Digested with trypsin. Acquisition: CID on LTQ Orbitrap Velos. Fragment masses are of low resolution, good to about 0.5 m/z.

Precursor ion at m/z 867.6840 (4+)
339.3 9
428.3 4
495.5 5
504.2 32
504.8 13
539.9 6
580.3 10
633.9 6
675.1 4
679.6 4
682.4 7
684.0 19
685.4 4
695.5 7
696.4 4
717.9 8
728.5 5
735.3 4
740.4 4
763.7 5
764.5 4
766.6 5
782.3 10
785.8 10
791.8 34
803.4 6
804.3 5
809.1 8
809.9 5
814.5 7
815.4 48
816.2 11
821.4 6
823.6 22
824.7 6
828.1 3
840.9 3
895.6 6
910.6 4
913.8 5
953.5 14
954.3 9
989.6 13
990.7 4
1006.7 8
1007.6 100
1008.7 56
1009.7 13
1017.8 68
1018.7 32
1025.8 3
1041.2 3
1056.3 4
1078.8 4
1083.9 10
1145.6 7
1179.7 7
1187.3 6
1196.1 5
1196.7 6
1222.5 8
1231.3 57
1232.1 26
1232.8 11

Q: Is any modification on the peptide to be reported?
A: Yes, it has acetylation on the N-terminus, oxidation on M1, an iTRAQ 8-plex tag on K8 and an iTRAQ 8-plex tag on K27.

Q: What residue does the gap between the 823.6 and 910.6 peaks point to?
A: It works out to 87.0, which fits serine (S) (residue mass 87.0).

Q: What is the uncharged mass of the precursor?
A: 3466.707 Da; that is (m/z − 1.00728) times 4.

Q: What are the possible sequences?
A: (+42.01)-M(+15.99)EEGGRDK(+304.21)TPVQSQQPSATAPSGADEK(+304.21) 99%

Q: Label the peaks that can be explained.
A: y7^2 (504.2) | y2 (580.3) | b9^2 (684.0) | y3 (695.5) | y4 (766.6) | y13^2 or b11^2 (782.3) | y5 (823.6) | y5 M+1 (824.7) | y6 (910.6) | y16^2 or b14^2 (953.5) | y7-H2O (989.6) | y7-H2O M+1 (990.7) | b26^3 (1006.7) | y7 (1007.6) | y7 M+1 (1008.7) | b15^2 (1017.8) | y9 (1179.7) | b20^2 (1231.3)